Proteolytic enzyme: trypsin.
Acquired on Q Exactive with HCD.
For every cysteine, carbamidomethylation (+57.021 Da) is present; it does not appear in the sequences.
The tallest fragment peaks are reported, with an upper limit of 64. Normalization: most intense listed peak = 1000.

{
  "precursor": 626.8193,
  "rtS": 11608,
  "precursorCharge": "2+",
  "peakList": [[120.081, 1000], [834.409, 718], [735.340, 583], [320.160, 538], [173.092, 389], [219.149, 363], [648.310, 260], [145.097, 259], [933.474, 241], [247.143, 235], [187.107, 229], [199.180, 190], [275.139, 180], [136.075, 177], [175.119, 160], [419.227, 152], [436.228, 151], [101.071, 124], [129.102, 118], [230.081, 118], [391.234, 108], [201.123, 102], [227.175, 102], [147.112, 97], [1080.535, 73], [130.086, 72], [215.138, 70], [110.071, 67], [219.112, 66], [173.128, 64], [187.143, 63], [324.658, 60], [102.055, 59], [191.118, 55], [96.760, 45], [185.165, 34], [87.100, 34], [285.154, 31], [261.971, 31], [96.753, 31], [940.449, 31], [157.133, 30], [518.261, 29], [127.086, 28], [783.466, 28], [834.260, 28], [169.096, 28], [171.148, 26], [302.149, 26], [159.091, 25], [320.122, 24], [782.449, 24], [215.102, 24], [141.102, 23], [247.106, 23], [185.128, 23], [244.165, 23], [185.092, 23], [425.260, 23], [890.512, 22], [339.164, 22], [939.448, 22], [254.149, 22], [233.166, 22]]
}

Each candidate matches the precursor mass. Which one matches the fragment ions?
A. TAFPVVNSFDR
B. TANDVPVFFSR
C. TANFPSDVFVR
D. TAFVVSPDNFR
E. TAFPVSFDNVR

TAFVVSPDNFR, candidate D.

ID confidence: 99%
Ions assigned: 120.08 imm. F, 145.10 a2, 169.10 internal VS-H2O, 173.09 b2, 175.12 y1, 185.09 internal SP, 187.11 internal VS, 191.12 internal AF-CO, 219.11 internal AF, 219.15 internal FV-CO, 247.14 internal FV, 302.15 b3-H2O, 320.16 b3, 324.66 y5++, 391.23 a4, 419.23 b4, 436.23 y3, 648.31 y5, 735.34 y6, 834.41 y7, 933.47 y8, 1080.54 y9